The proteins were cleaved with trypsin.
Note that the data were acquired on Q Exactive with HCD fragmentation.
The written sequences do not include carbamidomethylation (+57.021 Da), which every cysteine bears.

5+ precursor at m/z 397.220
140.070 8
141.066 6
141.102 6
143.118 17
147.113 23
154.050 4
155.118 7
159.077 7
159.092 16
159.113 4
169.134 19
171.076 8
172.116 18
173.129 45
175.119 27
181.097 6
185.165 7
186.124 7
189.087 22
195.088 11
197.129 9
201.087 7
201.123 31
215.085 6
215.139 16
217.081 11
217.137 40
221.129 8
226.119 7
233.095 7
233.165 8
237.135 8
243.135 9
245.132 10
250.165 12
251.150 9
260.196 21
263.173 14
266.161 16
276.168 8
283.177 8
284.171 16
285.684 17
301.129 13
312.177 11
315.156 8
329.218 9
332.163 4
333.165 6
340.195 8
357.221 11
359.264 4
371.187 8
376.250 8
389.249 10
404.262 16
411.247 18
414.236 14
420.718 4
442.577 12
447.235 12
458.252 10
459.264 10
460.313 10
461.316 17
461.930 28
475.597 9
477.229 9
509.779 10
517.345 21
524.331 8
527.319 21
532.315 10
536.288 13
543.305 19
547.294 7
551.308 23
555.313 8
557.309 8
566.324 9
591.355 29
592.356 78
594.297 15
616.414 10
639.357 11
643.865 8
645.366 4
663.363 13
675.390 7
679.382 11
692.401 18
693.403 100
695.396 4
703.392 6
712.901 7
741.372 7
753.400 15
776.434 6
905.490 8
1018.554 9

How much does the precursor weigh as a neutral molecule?
Evaluating 5 × (m/z − 1.00728) gives 1981.064 Da.

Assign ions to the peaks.
175.119 y1; 312.177 y2; 411.247 y3; 524.331 y4; 639.357 y5; 753.400 y6; 1018.554 y8; 509.779 y8(2+); 566.324 y9(2+); 663.363 y11(2+); 442.577 y11(3+); 712.901 y12(2+); 475.597 y12(3+); 245.132 b2; 217.137 a2

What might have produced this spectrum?
MILEAVGHLHKNDIVHR
Certainty: 0.99
Likely interfering peptide: VTMTVLK, 2+, precursor 396.24. Ions: 147.113 y1; 201.123 b2; 260.196 y2; 332.163 b3; 359.264 y3; 460.313 y4; 591.355 y5; 645.366 b6; 692.401 y6